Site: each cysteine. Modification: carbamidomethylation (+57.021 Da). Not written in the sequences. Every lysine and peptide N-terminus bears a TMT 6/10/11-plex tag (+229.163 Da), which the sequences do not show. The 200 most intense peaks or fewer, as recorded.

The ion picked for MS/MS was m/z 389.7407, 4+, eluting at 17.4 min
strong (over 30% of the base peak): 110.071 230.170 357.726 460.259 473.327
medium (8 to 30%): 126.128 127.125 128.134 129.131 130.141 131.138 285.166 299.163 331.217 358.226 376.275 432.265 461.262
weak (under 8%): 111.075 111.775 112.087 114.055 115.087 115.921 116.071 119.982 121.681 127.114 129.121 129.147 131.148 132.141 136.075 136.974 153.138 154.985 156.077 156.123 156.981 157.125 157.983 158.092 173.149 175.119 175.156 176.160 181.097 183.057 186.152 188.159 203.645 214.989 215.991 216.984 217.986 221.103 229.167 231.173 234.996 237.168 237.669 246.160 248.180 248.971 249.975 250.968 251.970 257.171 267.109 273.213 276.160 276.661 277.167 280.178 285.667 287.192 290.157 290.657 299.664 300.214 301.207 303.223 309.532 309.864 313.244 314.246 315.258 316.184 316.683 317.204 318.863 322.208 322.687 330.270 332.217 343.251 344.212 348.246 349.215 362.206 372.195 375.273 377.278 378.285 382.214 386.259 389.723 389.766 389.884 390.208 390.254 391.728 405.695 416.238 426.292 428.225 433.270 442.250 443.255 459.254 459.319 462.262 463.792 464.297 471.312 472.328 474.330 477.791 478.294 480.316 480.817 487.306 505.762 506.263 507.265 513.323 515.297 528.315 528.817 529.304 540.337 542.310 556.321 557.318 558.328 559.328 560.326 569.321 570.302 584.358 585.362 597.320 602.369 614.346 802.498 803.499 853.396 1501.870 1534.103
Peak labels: 376.275 [y1]; 473.327 [y2]; 237.168 [y2^2]; 602.369 [y3]; 480.316 [y4^2]; 331.217 [b1]; 460.259 [b2]; 597.320 [b3]; 299.163 [b3^2]; 477.791 [b4^2]; 318.863 [b4^3]; 542.310 [b5^2]; 584.358 [y3-18]; 471.312 [y4-18^2]; 540.337 [y5-17^2]; 442.250 [b2-18]; 290.157 [b3-18^2]; 303.223 [a1]; 432.265 [a2]; 569.321 [a3]; 267.109 [int(EH)]; 487.306 [int(KE)]; 110.071 [imm(H)]; 230.170 [whole tag]; 126.128 [tag reporter]; 127.125 [tag reporter]; 128.134 [tag reporter]; 129.131 [tag reporter]; 130.141 [tag reporter]; 131.138 [tag reporter]; 131.148 [tag reporter]; 111.075 [imm(H) 13C]; 132.141 [tag reporter 13C]; 231.173 [whole tag 13C]; 237.669 [y2^2 13C]; 299.664 [b3^2 13C]; 377.278 [y1 13C]; 378.285 [y1 13C2]; 433.270 [a2 13C]; 443.255 [b2-18 13C]; 461.262 [b2 13C]; 462.262 [b2 13C2]; 474.330 [y2 13C]; 478.294 [b4^2 13C]; 480.817 [y4^2 13C]; 585.362 [y3-18 13C]
Rank 1: TEHKEPK (confidence 99%)
Chemical formula: C61[13C]12H121N14[15N]3O19
Monoisotopic mass: 1554.9338 Da
Precursor mass error: -0.1 ppm
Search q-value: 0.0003
Species: Mus musculus

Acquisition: The study covers Homo sapiens and Mus musculus. Sample details: method: TMT isobaric labelling, high pH reversed-phase fractionation, nanoLC-MS/MS DDA; fraction: fraction 11. The peptides result from digestion with trypsin. Tandem mass spectra were obtained by HCD.